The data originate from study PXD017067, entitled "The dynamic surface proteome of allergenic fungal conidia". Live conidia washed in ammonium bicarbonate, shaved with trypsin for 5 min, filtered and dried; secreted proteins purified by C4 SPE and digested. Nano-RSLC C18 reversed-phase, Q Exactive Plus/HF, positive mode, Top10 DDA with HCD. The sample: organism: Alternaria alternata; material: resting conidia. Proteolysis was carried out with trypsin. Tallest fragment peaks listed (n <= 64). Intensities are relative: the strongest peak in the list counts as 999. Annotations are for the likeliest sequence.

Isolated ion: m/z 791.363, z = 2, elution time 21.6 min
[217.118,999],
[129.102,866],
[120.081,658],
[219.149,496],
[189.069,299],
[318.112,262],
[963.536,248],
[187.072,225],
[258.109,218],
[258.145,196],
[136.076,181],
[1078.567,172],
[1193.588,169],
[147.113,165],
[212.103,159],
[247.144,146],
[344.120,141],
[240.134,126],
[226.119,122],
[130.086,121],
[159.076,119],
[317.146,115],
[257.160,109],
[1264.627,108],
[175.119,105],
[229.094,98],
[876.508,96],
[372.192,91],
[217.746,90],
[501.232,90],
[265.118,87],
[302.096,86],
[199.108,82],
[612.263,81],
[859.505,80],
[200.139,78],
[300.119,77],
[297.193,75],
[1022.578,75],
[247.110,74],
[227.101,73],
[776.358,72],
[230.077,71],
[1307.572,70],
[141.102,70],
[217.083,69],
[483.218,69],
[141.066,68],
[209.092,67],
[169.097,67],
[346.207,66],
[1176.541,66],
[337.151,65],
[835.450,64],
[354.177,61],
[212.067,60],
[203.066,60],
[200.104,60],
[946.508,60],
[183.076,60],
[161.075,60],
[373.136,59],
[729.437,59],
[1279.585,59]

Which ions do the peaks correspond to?
120.081  immonium F
129.102  y1-18
130.086  y1-17
147.113  y1
161.075  a2
189.069  b2
257.160  y2-18
258.109  internal GEA
258.145  y2-17
302.096  internal ADD
318.112  b3
346.207  y3
373.136  internal GEAD
729.437  y6
876.508  y7
946.508  y8-17
963.536  y8
1078.567  y9
1193.588  y10
1264.627  y11
1307.572  b12

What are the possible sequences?
MGEADDSFNRLAQK, 90%

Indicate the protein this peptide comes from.
40S ribosomal protein S21 (AA0117_g7385, A0A4Q4NCR1, Alternaria alternata), residues 61 to 74; the same sequence is also encoded elsewhere (other genes: 1).

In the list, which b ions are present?
b2, b3 and b12.

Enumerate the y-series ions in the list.
y1, y3, y6, y7, y8, y9, y10 and y11.